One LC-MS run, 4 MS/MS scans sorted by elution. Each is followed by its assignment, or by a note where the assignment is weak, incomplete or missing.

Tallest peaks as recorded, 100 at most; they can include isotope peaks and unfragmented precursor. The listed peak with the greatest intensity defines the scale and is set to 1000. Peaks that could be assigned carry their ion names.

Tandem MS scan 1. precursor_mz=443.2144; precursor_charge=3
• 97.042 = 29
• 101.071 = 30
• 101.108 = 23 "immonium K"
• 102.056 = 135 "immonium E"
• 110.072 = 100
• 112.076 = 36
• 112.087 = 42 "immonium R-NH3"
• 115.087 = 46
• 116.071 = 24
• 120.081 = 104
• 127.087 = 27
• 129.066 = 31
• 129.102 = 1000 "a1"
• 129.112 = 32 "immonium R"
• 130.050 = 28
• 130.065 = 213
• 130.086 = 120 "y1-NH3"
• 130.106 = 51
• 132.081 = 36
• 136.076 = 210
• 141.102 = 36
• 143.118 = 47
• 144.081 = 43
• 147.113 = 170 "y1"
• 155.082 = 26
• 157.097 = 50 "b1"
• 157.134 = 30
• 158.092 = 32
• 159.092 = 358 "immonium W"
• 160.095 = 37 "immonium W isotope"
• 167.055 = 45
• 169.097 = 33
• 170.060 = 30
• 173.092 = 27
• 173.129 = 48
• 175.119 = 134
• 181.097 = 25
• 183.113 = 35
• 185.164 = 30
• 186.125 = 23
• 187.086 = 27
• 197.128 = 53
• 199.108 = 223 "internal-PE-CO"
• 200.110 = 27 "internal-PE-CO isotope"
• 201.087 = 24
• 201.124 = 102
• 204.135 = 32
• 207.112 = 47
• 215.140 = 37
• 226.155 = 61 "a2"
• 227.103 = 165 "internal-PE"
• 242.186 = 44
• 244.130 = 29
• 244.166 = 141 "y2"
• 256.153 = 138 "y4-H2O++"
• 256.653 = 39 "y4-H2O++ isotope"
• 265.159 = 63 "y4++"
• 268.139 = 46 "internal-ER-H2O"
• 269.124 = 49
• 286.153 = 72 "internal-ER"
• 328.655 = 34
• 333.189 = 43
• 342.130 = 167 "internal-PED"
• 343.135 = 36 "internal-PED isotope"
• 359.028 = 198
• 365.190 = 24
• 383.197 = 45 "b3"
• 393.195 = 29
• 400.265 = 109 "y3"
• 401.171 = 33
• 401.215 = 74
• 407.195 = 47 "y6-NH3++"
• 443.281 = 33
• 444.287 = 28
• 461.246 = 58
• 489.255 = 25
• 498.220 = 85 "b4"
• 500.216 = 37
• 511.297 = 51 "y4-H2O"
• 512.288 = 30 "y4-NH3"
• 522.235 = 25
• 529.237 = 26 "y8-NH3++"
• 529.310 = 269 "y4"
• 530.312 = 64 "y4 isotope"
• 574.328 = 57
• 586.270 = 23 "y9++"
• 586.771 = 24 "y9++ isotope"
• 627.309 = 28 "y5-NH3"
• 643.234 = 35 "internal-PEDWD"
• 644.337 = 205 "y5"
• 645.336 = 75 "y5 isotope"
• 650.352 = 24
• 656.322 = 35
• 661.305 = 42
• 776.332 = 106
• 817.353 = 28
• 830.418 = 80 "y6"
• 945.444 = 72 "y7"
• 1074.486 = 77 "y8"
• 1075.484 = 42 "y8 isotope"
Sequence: [Formyl]-KPEDWDERPK
Assignment confidence: 0.65
Not ruled out: K[Formyl]PEDWDERPK - 0.25
Organism: Homo sapiens

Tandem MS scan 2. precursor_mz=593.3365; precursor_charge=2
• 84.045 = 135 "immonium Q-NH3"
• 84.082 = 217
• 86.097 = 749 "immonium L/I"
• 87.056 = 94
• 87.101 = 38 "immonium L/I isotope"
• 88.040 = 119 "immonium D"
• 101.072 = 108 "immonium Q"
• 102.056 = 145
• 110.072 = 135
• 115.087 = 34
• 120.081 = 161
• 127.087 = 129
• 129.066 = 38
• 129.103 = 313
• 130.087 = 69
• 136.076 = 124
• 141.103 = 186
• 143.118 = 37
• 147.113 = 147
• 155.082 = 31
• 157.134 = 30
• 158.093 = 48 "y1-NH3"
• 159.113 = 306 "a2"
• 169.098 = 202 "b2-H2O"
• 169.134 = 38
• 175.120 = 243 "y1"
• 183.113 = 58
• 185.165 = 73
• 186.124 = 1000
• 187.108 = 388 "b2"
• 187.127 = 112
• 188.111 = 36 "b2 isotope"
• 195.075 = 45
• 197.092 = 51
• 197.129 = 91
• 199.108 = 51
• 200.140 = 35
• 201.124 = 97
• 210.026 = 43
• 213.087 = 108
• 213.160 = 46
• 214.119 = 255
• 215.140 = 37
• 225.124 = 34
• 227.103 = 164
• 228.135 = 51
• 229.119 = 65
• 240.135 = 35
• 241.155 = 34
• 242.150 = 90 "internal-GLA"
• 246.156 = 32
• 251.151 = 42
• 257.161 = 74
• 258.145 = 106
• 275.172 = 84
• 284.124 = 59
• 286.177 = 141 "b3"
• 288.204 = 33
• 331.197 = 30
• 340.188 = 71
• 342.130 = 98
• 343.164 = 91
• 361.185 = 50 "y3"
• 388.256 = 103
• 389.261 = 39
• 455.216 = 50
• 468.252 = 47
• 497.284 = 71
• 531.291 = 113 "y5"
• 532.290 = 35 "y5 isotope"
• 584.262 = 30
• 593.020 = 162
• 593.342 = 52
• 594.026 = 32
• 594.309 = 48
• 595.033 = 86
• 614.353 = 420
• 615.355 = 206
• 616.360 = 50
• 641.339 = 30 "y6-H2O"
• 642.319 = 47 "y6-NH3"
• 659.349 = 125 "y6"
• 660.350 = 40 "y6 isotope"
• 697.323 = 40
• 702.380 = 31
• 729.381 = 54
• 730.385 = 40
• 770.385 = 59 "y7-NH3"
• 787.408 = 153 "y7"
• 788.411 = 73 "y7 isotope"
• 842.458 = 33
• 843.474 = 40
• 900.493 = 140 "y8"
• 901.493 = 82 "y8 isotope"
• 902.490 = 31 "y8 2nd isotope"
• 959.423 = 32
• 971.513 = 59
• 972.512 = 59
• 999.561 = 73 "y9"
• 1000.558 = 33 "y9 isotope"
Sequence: SVVLQQGLADR
Assignment confidence: 0.90
Modified residues: none | Calculated mass: 1184.6513 Da | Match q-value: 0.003 | Organism: Homo sapiens

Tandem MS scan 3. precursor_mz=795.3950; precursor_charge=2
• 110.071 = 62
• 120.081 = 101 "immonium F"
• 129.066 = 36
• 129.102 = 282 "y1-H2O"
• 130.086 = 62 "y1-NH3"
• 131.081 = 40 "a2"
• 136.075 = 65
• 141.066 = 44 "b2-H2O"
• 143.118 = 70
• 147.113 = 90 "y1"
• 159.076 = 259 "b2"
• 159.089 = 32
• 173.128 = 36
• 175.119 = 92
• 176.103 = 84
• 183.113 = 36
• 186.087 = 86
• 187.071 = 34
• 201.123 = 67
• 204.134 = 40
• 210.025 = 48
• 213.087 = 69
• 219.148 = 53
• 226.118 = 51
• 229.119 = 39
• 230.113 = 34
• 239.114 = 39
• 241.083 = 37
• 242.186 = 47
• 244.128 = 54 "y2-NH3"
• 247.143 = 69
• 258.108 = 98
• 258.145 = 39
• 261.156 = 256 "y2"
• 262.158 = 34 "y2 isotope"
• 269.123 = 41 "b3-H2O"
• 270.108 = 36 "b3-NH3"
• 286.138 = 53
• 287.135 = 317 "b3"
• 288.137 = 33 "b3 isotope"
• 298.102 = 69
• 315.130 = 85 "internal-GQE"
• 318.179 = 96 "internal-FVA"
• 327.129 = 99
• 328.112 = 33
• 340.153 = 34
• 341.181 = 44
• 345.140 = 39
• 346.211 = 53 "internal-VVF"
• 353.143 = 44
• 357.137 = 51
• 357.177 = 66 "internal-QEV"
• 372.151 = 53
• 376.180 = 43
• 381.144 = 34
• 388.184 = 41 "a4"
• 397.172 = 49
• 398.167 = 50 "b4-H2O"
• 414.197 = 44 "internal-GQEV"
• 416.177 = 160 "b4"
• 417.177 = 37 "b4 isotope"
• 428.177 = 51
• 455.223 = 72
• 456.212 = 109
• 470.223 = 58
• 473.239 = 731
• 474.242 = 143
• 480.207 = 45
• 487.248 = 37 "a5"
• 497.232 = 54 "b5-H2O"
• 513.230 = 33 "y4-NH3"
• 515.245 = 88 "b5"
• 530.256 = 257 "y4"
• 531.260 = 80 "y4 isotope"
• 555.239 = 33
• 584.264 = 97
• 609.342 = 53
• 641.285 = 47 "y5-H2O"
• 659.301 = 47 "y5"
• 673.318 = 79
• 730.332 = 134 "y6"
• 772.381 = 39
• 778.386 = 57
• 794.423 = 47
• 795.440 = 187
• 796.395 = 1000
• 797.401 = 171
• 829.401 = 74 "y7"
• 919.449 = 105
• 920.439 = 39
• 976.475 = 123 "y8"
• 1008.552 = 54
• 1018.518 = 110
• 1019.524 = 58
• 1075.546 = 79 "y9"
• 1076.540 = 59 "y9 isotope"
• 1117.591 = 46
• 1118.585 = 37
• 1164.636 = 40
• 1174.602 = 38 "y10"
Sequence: TGQEVVFVAEPD[Carbamidomethyl]NK
Assignment confidence: 0.40
Not ruled out: TGQEVVFVAE[Carbamidomethyl]PDNK - 0.30

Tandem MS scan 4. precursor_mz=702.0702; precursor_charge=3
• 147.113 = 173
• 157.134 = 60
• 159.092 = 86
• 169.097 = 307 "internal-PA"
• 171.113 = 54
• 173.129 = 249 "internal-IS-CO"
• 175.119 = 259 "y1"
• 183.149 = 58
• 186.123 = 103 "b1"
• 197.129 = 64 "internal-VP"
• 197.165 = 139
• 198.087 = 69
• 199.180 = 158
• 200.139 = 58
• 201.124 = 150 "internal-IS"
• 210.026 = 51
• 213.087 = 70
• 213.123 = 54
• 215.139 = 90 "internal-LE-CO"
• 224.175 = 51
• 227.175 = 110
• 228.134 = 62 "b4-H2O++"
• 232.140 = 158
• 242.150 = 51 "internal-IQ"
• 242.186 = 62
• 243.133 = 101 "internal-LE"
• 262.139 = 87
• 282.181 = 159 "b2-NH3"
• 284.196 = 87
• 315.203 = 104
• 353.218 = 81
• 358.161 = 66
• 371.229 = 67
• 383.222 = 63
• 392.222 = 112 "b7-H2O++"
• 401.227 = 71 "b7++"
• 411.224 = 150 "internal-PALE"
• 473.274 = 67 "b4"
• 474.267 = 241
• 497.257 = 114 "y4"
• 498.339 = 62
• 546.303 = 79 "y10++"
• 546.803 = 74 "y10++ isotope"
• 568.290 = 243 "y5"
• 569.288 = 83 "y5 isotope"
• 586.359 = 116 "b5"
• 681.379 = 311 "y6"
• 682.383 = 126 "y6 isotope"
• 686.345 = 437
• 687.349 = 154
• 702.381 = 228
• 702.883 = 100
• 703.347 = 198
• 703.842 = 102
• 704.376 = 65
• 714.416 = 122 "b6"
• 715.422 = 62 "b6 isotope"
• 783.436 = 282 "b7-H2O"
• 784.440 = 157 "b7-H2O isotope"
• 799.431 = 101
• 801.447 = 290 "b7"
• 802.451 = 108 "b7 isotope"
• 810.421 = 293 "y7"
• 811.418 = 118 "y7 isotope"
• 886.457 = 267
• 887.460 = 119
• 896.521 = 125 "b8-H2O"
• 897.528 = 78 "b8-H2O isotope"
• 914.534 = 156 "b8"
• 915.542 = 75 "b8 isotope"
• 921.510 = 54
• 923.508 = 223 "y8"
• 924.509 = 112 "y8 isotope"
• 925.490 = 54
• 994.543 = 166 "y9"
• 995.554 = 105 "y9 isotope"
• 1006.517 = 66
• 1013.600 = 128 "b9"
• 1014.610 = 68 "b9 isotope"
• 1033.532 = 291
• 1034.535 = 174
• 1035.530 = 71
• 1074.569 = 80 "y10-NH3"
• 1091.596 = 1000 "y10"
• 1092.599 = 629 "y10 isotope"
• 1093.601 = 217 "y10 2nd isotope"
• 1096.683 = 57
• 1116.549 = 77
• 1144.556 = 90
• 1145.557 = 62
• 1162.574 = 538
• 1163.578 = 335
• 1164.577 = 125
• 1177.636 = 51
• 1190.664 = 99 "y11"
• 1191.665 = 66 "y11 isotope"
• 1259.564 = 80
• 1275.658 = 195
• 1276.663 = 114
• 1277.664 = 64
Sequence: [Carbamidomethyl]-KISSIQSIVPALEIANAHR
Assignment confidence: 0.65
Not ruled out: K[Carbamidomethyl]ISSIQSIVPALEIANAHR - 0.10

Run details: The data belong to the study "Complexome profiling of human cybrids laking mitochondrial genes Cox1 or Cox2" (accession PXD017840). Derived from Homo sapiens. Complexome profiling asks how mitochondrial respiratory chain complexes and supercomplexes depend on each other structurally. Sample conditions: run type: fraction series; strain: 143B osteosarcoma-derived cybrid; genotype: lacking mitochondrial MT-CO1 (Cox1); extract: blue-native gel slice, in-gel tryptic digest; fraction: 30. Digest: trypsin. Instrument used: Q Exactive. Fragmentation used: HCD.